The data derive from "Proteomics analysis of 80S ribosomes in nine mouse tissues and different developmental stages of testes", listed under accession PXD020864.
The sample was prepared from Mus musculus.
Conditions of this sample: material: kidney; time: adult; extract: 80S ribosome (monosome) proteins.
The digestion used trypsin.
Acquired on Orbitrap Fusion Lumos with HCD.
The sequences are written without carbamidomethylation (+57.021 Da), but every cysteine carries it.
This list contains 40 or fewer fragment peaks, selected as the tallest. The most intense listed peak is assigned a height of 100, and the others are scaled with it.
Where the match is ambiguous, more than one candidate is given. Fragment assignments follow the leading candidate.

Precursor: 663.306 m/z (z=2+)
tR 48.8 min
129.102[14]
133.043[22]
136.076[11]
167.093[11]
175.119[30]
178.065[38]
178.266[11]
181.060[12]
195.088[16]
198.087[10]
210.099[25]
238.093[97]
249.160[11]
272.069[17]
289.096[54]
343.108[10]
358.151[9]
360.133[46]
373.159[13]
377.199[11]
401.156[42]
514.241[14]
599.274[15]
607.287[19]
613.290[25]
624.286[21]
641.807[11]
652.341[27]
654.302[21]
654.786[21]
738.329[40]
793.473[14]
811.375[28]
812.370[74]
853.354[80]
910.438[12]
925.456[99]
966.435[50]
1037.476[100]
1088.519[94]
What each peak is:
175.119	y1
652.341	y6
812.370	y7
925.456	y8
1088.519	y9
613.290	y10(2+)
238.093	b2
401.156	b3
514.241	b4
210.099	a2
373.159	a3
654.302	p-H2O(2+)
133.043	Imm-C(cam)
136.076	Imm-Y
Rank 1: [Carbamyl]-GHYLCSVYGAR (85%); alternatively other (15%)
Chemical formula: C57H84N18O17S | Calculated monoisotopic mass: 1324.5983 Da | Protein match: Dehydrogenase/reductase SDR family member 1 (Dhrs1, Q99L04) | Residues: 126-136 | Taxon: Mus musculus | Precursor neutral mass: 1324.597 Da | Order taken from the database: S6-A10